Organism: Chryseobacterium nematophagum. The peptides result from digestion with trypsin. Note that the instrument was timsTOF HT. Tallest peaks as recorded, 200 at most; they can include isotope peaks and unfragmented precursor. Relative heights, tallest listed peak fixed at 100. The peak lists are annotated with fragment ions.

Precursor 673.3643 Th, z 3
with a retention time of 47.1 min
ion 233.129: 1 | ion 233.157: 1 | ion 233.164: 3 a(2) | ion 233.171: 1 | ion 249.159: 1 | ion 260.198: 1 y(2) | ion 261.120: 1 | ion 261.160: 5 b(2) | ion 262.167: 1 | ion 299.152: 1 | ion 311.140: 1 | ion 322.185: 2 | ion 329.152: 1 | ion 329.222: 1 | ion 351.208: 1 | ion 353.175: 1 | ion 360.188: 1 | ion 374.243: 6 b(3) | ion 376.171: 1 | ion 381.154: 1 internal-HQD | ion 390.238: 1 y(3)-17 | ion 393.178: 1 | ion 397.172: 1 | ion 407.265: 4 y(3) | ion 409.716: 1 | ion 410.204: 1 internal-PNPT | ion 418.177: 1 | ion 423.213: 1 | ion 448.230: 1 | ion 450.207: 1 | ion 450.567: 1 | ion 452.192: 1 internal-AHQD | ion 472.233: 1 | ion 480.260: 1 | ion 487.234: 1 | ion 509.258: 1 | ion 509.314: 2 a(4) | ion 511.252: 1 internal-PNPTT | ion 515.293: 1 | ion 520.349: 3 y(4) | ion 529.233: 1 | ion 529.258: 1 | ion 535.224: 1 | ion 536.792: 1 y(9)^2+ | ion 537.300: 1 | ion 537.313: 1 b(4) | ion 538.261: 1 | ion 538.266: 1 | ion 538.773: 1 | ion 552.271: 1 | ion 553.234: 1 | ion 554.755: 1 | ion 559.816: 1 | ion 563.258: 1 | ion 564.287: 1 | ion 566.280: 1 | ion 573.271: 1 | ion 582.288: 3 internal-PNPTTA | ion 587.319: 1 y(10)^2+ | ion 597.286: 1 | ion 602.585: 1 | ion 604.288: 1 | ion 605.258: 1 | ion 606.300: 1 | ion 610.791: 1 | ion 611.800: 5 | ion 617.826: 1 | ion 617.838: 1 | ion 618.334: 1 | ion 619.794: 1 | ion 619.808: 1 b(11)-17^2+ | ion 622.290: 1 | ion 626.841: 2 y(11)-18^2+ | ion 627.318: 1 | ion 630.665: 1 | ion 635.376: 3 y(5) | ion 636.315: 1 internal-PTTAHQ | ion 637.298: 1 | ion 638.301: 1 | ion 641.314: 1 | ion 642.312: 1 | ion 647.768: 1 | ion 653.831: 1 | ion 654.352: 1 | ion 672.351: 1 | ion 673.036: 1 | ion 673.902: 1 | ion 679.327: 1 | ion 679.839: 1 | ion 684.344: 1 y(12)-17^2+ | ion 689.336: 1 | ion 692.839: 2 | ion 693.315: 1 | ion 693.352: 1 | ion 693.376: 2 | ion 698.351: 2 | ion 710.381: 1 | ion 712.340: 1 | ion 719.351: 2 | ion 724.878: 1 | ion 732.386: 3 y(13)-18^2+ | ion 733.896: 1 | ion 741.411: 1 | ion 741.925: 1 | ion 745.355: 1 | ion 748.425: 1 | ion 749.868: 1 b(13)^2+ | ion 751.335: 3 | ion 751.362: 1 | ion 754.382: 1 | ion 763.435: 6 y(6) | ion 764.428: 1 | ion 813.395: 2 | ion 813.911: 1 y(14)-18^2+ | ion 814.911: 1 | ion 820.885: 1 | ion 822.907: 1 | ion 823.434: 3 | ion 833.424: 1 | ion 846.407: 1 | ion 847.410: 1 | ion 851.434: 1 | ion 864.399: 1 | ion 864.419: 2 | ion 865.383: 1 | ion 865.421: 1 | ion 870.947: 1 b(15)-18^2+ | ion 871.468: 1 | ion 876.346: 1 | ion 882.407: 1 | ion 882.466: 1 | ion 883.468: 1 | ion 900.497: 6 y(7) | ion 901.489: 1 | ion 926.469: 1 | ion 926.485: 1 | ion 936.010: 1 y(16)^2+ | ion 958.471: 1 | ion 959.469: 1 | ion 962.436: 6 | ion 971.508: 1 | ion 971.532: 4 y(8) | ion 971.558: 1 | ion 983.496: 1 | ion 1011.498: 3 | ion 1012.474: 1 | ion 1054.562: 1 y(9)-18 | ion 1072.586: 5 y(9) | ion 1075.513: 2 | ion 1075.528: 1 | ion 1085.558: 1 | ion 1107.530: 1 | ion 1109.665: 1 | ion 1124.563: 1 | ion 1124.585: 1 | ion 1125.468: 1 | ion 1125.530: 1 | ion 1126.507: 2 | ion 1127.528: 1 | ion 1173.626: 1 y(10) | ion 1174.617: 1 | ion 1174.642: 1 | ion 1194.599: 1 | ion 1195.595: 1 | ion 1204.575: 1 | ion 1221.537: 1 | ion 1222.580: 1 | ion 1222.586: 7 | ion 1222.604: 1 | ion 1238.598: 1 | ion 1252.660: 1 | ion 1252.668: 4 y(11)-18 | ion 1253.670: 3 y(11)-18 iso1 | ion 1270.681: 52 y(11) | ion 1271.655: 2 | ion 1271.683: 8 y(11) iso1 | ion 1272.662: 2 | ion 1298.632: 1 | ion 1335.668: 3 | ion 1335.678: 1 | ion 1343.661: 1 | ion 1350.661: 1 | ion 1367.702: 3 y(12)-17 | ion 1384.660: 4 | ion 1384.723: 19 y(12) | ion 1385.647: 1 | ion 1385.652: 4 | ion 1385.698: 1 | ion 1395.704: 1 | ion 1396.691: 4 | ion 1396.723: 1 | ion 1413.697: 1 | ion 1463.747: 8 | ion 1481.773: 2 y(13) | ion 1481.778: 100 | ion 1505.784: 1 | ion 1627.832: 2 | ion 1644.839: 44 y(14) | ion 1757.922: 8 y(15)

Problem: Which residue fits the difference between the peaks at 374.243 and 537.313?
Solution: The distance between the peaks is 163.070, which fits the residue mass of tyrosine (Y), 163.063.

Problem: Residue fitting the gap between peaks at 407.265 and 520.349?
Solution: Difference 113.084, in line with leucine or isoleucine (L/I) (residue mass 113.084).

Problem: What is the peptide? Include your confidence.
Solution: {"FIIYPNPTTAHQDIFIK": "99%"}